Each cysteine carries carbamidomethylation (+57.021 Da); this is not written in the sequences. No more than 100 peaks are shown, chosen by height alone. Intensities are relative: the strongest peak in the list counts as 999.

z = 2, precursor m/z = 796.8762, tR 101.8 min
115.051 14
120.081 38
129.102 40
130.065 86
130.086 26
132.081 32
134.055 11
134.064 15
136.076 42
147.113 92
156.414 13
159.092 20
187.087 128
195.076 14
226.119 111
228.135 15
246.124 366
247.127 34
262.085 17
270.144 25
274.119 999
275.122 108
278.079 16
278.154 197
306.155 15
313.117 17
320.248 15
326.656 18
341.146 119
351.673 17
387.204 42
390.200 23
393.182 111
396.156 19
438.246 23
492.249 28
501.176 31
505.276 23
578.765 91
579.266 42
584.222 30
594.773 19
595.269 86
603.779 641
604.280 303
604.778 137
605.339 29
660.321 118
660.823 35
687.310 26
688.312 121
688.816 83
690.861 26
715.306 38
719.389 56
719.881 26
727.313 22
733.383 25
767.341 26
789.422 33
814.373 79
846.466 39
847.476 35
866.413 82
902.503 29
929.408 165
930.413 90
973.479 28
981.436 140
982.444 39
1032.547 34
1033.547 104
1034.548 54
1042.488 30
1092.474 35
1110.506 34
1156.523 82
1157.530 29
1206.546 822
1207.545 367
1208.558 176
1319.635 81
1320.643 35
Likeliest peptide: SWLPQDCTLVDMK, very strong
Precursor mass error: +0.2 ppm | Intensity explained: 73% | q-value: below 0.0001 | Protein: Bifunctional phosphoribosylaminoimidazole carboxylase/phosphoribosylaminoimidazole succinocarboxamide synthetase (Paics, Q9DCL9) | Taxon: Mus musculus | Measured neutral mass: 1591.738 Da
Marked peaks: 129.102 y_1-H2O, 130.086 y_1-NH3, 147.113 y_1, 159.092 imm. W, 226.119 internal-PQ, 246.124 a_2, 247.127 a_2 iso1, 262.085 internal-CT, 274.119 b_2, 275.122 b_2 iso1, 278.154 y_2, 341.146 internal-PQD, 387.204 b_3, 393.182 y_3, 492.249 y_4, 501.176 internal-PQDC, 594.773 y_10-H2O^2+, 595.269 y_10-NH3^2+, 603.779 y_10^2+, 604.280 y_10^2+ iso1, 604.778 y_10^2+ iso2, 605.339 y_5, 660.321 y_11^2+, 660.823 y_11^2+ iso1, 715.306 internal-PQDCTL, 866.413 y_7, 981.436 y_8, 982.444 y_8 iso1, 1092.474 y_9-NH3, 1206.546 y_10, 1207.545 y_10 iso1, 1208.558 y_10 iso2, 1319.635 y_11, 1320.643 y_11 iso1

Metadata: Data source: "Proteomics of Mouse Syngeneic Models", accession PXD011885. Sample from Mus musculus. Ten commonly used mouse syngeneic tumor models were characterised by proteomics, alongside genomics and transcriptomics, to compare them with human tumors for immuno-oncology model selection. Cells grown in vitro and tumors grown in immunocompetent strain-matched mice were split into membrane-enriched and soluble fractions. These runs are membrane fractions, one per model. Sample details: strain: MC38; tumor type: colorectal cancer; extract: membrane-enriched fraction. The digesting enzyme was trypsin. Acquisition details: instrument Q Exactive, fragmentation HCD.